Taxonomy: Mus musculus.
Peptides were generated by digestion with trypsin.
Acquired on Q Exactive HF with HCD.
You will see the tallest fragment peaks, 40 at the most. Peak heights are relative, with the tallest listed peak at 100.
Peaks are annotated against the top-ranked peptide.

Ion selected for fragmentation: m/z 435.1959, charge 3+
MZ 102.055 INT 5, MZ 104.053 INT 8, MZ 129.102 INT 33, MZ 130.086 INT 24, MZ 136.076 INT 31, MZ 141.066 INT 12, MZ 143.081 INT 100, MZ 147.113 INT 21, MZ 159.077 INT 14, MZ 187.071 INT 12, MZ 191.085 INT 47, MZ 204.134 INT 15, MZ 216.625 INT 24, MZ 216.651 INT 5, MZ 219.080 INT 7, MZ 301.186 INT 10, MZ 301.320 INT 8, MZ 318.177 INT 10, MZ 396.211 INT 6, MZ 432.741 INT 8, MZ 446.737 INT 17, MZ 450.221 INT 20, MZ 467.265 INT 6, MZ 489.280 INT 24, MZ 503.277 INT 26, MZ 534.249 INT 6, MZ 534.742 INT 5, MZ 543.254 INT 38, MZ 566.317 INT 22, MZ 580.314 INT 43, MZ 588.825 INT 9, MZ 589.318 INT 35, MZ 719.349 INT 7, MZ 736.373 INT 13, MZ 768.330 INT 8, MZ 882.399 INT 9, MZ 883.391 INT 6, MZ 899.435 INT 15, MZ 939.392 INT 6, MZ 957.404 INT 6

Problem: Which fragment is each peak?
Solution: 147.113 (y1 +K); 204.134 (y2 +G); 318.177 (y3 +N); 736.373 (y6 +FRD); 899.435 (y7 +Y); 450.221 (y7 2+); 543.254 (y9 2+ +GE); 219.080 (b2 +SM); 129.102 (y1-H2O); 130.086 (y1-NH3); 719.349 (y6-NH3); 534.249 (y9-H2O 2+); 534.742 (y9-NH3 2+); 191.085 (a2); 102.055 (immonium E); 104.053 (immonium M); 136.076 (immonium Y)

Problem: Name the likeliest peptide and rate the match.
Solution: SMGEYFRDNGK
Estimated probability: 0.99
Close rivals: n/a

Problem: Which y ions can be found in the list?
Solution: y1, y2, y3, y6, y7 and y9.

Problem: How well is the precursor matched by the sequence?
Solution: The m/z calculates to 435.1960, so the error is -0.3 ppm.

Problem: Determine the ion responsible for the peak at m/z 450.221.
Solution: m/z 450.221 is due to y7 2+, that is, the last 7 residues (YFRDNGK), charge 2+.

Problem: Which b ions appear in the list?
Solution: b2.